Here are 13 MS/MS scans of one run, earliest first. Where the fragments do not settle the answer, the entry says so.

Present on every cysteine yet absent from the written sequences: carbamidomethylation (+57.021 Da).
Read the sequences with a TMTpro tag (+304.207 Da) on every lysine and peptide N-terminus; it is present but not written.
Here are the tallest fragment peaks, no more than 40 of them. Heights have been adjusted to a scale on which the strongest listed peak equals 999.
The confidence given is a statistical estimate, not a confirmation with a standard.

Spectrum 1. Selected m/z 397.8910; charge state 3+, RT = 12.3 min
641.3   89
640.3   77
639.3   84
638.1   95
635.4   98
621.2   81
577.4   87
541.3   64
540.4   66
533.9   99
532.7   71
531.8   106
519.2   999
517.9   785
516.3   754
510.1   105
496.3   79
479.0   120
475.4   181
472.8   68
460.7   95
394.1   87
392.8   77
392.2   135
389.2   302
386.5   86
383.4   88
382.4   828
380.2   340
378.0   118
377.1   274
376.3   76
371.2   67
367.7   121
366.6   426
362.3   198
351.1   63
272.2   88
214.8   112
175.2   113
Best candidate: GICERPR (90%)
Precursor mass error: -0.2 ppm
Source protein: Rho GTPase-activating protein 21 (ARHGAP21, Q5T5U3)
Position in protein: 539-545
Organism: Homo sapiens
Annotated peaks: 175.2 y1+, 272.2 y2+, 214.8 y3++, 362.3 b1+, 475.4 b2+, 635.4 b3+, 460.7 b5++, 540.4 y4-NH3+, 392.2 p-H2O+++

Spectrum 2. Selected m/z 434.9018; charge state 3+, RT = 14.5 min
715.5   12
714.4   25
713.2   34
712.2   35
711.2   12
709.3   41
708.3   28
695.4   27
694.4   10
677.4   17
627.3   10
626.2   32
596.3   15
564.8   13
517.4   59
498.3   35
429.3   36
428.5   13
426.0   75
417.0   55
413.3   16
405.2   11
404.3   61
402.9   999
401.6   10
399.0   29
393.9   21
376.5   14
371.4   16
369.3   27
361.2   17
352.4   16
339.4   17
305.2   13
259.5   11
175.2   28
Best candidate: VICQEGHR (90%)
Precursor mass error: +0.1 ppm
Source protein: NFX1-type zinc finger-containing protein 1 (ZNFX1, Q9P2E3)
Position in protein: 1325-1332
Organism: Homo sapiens
Annotated peaks: 175.2 y1+, 369.3 y3+, 498.3 y4+, 626.2 y5+, 393.9 y6++, 404.3 b1+, 517.4 b2+, 402.9 b4++, 405.2 b1+ M+1, 627.3 y5+ M+1

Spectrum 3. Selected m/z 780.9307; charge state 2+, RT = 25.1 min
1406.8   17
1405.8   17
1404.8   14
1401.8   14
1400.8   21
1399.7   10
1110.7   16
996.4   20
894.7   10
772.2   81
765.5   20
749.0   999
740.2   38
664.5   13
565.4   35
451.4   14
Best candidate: SM(+15.99)QETVNK (90%)
Precursor mass error: -0.4 ppm
Source protein: CAP-Gly domain-containing linker protein 1 (CLIP1, P30622)
Position in protein: 873-880
Organism: Homo sapiens
Annotated peaks: 451.4 y1+, 565.4 y2+, 664.5 y3+, 765.5 y4+, 996.4 b6+, 772.2 p-H2O++

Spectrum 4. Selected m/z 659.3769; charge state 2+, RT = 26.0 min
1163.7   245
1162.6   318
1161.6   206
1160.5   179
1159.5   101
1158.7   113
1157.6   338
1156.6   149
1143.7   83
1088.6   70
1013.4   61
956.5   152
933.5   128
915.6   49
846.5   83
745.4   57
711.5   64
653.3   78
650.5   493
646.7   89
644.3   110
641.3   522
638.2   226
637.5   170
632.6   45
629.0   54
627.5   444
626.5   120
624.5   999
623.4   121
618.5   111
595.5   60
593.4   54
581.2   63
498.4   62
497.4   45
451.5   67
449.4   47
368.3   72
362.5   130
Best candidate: GPSQATSPIR (99%)
Precursor mass error: +1.5 ppm
Source protein: [F-actin]-monooxygenase MICAL3 (MICAL3, Q7RTP6)
Position in protein: 1150-1159
Organism: Homo sapiens
Annotated peaks: 644.3 y6+, 956.5 y9+, 745.4 b5+, 846.5 b6+, 933.5 b7+, 1143.7 b9+, 368.3 y3-NH3+, 915.6 b7-H2O+, 1013.4 b8-NH3+, 650.5 p-H2O++

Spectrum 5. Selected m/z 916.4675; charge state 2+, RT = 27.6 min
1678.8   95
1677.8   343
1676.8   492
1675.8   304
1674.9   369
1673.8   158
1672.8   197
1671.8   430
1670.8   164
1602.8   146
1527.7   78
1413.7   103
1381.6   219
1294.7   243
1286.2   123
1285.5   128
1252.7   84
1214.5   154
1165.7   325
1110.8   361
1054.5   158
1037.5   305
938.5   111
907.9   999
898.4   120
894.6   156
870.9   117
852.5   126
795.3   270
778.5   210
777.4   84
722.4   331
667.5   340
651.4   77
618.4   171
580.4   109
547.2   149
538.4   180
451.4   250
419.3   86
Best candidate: NQACCVQSEK (99%)
Precursor mass error: -0.5 ppm
Source protein: GDH/6PGL endoplasmic bifunctional protein (H6PD, O95479)
Position in protein: 375-384
Organism: Homo sapiens
Annotated peaks: 451.4 y1+, 580.4 y2+, 667.5 y3+, 795.3 y4+, 894.6 y5+, 1054.5 y6+, 1214.5 y7+, 1285.5 y8+, 1413.7 y9+, 419.3 b1+, 547.2 b2+, 618.4 b3+, 778.5 b4+, 938.5 b5+, 1037.5 b6+, 1165.7 b7+, 1252.7 b8+, 1381.6 b9+, 777.4 y4-H2O+, 907.9 p-H2O++

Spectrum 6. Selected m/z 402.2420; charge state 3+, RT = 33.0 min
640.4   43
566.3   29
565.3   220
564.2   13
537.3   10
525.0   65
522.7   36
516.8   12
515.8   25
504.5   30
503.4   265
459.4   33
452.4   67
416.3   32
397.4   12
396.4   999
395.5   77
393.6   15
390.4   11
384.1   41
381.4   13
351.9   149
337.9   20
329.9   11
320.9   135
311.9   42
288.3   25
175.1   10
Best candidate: FIHSQLR (99%)
Precursor mass error: -0.6 ppm
Source protein: Translocating chain-associated membrane protein 2 (TRAM2, Q15035)
Position in protein: 310-316
Organism: Homo sapiens
Annotated peaks: 288.3 y2+, 416.3 y3+, 503.4 y4+, 640.4 y5+, 320.9 y5++, 452.4 b1+, 565.3 b2+, 351.9 b3++, 395.5 b4++, 459.4 b5++, 515.8 b6++, 311.9 y5-H2O++, 396.4 p-H2O+++, 504.5 y4+ M+1, 566.3 b2+ M+1

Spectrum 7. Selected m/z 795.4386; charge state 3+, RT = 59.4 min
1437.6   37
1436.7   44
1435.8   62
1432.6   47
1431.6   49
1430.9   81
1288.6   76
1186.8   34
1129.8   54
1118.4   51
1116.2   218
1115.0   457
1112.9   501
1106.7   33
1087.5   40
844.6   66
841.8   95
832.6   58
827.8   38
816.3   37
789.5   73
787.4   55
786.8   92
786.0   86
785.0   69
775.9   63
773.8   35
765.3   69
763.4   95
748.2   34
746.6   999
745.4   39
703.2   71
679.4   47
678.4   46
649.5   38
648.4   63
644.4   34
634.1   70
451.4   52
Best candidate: GSRPPLILQSQSLPCSSPR (60%)
Annotated peaks: 703.2 y6+, 816.3 y7+, 1118.4 y10+, 634.1 b9++, 841.8 b13++ or y15++, 789.5 p-H2O+++

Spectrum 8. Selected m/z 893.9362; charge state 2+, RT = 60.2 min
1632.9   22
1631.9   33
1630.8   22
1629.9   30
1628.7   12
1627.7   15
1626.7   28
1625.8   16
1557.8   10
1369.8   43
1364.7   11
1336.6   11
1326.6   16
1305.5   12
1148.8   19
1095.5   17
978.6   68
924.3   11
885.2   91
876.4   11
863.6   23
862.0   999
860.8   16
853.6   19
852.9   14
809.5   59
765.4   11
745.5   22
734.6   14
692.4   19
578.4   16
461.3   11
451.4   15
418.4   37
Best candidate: ICGVEDAVSEM(+15.99)TR (99%)
Precursor mass error: +0.9 ppm
Source protein: Phosphoserine phosphatase (PSPH, P78330)
Position in protein: 37-49
Organism: Homo sapiens
Annotated peaks: 809.5 y7+, 1369.8 y12+, 418.4 b1+, 578.4 b2+, 734.6 b4+, 863.6 b5+, 978.6 b6+, 1148.8 b8+, 885.2 p-H2O++

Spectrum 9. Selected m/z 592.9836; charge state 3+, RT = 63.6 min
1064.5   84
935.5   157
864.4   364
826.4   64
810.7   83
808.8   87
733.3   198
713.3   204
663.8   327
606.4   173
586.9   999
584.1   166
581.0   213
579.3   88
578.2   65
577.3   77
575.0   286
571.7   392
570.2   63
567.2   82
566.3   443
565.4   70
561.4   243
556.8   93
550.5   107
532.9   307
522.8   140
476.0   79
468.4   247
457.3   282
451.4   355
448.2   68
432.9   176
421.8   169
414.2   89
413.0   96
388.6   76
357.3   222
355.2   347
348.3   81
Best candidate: EVSLMAEM(+15.99)DK (99%)
Precursor mass error: -0.3 ppm
Source protein: SPATS2-like protein (SPATS2L, Q9NUQ6)
Position in protein: 268-277
Organism: Homo sapiens
Annotated peaks: 451.4 y1+, 566.3 y2+, 713.3 y3+, 357.3 y3++, 421.8 y4++, 457.3 y5++, 522.8 y6++, 579.3 y7++, 733.3 b4+, 864.4 b5+, 432.9 b5++, 935.5 b6+, 468.4 b6++, 1064.5 b7+, 532.9 b7++, 606.4 b8++, 663.8 b9++, 448.2 y5-H2O++, 570.2 y7-H2O++, 586.9 p-H2O+++, 567.2 y2+ M+1

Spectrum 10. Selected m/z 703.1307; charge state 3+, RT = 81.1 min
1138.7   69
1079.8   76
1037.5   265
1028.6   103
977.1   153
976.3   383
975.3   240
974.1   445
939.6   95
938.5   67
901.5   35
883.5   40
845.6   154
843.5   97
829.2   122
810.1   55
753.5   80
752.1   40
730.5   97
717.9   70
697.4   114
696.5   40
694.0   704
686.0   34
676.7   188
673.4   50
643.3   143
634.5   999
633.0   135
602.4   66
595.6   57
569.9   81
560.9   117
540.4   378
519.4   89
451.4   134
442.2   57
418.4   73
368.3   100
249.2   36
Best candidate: LALAGIGQPVKK (99%)
Precursor mass error: -0.4 ppm
Source protein: Targeting protein for Xklp2 (TPX2, Q9ULW0)
Position in protein: 238-249
Organism: Homo sapiens
Annotated peaks: 451.4 y1+, 883.5 y2+, 1079.8 y4+, 633.0 y6++, 717.9 y8++, 753.5 y9++, 810.1 y10++, 845.6 y11++, 418.4 b1+, 602.4 b3+, 673.4 b4+, 730.5 b5+, 843.5 b6+, 1028.6 b8+, 829.2 b11++, 540.4 y10+++ or y4++, 697.4 p-H2O+++

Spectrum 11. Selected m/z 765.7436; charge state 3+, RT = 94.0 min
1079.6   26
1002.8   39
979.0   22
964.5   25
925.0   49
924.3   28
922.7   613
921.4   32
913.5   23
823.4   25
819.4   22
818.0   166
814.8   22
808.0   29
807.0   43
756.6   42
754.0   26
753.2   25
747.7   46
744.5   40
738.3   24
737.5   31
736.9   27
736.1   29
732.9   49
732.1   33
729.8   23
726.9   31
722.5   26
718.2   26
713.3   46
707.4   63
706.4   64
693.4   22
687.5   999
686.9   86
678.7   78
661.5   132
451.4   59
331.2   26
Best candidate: IEEFVPPDENCPLK (90%)
Precursor mass error: -1.0 ppm
Source protein: ATP-dependent DNA helicase Q5 (RECQL5, O94762)
Position in protein: 522-535
Organism: Homo sapiens
Annotated peaks: 451.4 y1+, 661.5 y3+, 687.5 y9++, 736.9 y10++, 823.4 b4+, 922.7 b5+, 818.0 b11++

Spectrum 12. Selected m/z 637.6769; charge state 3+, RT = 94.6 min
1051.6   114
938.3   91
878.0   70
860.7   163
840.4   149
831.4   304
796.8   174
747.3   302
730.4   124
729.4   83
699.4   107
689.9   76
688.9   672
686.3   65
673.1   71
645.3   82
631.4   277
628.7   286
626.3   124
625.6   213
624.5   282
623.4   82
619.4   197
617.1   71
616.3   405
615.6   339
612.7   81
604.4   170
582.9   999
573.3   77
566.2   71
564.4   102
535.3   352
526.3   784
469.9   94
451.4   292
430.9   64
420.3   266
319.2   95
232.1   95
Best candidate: NENFEIIIVDTSGR (99%)
Precursor mass error: +1.0 ppm
Source protein: Signal recognition particle subunit SRP54 (SRP54, P61011)
Position in protein: 181-194
Organism: Homo sapiens
Annotated peaks: 232.1 y2+, 319.2 y3+, 420.3 y4+, 535.3 y5+, 860.7 y8+, 430.9 y8++, 938.3 b5+, 469.9 b5++, 1051.6 b6+, 526.3 b6++, 582.9 b7++, 688.9 b9++, 796.8 b11++, 840.4 b12++, 729.4 y7-H2O+, 730.4 y7-NH3+, 645.3 b3-NH3+, 831.4 b12-H2O++, 747.3 y7+ or y13++

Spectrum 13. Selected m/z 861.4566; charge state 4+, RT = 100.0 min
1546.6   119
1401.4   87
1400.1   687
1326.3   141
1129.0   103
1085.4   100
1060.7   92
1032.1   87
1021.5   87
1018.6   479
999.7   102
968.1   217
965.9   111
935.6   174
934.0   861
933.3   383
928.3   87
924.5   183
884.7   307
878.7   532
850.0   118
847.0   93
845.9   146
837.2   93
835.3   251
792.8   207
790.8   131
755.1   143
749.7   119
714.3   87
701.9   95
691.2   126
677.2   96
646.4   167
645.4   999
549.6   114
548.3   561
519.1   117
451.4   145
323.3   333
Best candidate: LM(+15.99)QQNPAGELEGFQAQGHPPSLFPPK (90%)
Precursor mass error: -0.8 ppm
Source protein: Arginyl-tRNA--protein transferase 1 (ATE1, O95260)
Position in protein: 220-245
Organism: Homo sapiens
Annotated peaks: 451.4 y1+, 548.3 y2+, 645.4 y3+, 323.3 y3++, 792.8 y4+, 691.2 y10++, 755.1 y11++, 790.8 y12++, 928.3 y14++, 1021.5 y16++, 837.2 y21+++, 935.6 b5+, 968.1 b15++, 1032.1 b16++, 1060.7 b17++, 1129.0 b18++, 1326.3 b22++, 1400.1 b23++, 646.4 y3+ M+1

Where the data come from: Origin (species): Homo sapiens. Conditions of this sample: material: cultured cells; health: pancreatic ductal adenocarcinoma (KRAS mutant); extract: total peptides (global proteome); multiplexed conditions: SCH772984 1 uM vs vehicle (DMSO), 1 h and 24 h; fraction: 16. The proteins underwent trypsin digestion. Instrument: Orbitrap Fusion Lumos (fragmentation by CID). Fragment tolerance: 0.5 m/z.